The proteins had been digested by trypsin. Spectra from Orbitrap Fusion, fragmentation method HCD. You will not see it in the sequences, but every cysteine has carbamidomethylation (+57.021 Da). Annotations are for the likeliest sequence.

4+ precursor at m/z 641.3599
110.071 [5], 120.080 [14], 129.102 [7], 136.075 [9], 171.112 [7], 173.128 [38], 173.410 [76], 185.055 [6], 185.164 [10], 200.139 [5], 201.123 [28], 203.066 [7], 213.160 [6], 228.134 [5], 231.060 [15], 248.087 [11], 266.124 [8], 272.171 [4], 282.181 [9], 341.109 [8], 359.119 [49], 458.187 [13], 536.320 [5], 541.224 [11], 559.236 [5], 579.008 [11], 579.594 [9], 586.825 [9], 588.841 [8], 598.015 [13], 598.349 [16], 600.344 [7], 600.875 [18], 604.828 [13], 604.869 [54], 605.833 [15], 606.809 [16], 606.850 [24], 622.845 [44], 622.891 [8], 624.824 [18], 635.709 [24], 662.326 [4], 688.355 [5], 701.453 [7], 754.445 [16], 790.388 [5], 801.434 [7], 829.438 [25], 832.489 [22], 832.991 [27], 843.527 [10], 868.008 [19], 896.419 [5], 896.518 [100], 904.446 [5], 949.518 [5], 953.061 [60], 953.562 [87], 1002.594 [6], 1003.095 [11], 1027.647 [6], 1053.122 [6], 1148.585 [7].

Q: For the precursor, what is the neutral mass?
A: The calculation (m/z − 1.00728) × 4 returns 2561.410 Da.

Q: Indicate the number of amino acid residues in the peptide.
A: The peptide has 25 residues.

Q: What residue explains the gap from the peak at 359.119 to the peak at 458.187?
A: With a residue mass of 99.068, valine (V) matches the gap of 99.068.

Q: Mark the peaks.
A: 701.453 (y6+); 843.527 (y8+); 1027.647 (y10+); 754.445 (y14++); 536.320 (y15+++); 832.489 (y16++); 868.008 (y17++); 579.008 (y17+++); 896.518 (y18++); 598.015 (y18+++); 953.061 (y19++); 635.709 (y19+++); 1002.594 (y20++); 1053.122 (y21++); 231.060 (b2+); 359.119 (b3+); 458.187 (b4+); 559.236 (b5+); 129.102 (y1-H2O+); 341.109 (b3-H2O+); 541.224 (b5-H2O+); 203.066 (a2+); 228.134 (int. AGV); 110.071 (imm(H)); 598.349 (y18+++ isotope); 832.991 (y16++ isotope); 953.562 (y19++ isotope); 1003.095 (y20++ isotope)

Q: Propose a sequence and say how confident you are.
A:
  DDQVTVIGAGVTLHEALAAAELLKK, confident, 99%

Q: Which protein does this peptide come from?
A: Transketolase (TKT, P29401), residues 500 to 524.

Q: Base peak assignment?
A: m/z 896.518 is assigned as y18++, that is, the last 18 residues (GAGVTLHEALAAAELLKK), charge 2+.

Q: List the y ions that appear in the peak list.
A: y6, y8, y10, y14, y15, y16, y17, y18, y19, y20 and y21.

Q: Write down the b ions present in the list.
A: b2, b3, b4 and b5.